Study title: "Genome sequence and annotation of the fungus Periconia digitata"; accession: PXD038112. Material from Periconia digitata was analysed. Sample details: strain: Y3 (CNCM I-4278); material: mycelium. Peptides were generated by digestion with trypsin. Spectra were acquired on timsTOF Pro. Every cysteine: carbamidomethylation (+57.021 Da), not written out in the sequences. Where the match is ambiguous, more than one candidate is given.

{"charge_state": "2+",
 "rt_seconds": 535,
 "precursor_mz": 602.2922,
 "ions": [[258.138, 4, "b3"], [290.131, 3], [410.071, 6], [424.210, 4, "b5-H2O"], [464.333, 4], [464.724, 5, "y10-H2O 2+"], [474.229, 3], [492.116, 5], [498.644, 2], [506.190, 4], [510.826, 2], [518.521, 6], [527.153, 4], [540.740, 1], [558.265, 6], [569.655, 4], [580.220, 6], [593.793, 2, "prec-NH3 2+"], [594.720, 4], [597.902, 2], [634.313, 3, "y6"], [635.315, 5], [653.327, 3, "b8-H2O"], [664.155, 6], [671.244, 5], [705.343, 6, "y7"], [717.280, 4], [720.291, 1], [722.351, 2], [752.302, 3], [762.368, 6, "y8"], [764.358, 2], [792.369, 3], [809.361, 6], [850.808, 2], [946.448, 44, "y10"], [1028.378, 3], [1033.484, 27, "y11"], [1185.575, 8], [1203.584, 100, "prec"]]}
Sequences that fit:
1. IGSPSGATSSPSR (0.90)
Calculated mass: 1202.5891 Da
Precursor mass error: -16.0 ppm
Explained intensity: 65%
Backbone bonds with an ion: 5 of 12
Taxon: Periconia digitata
Neutral mass: 1202.570 Da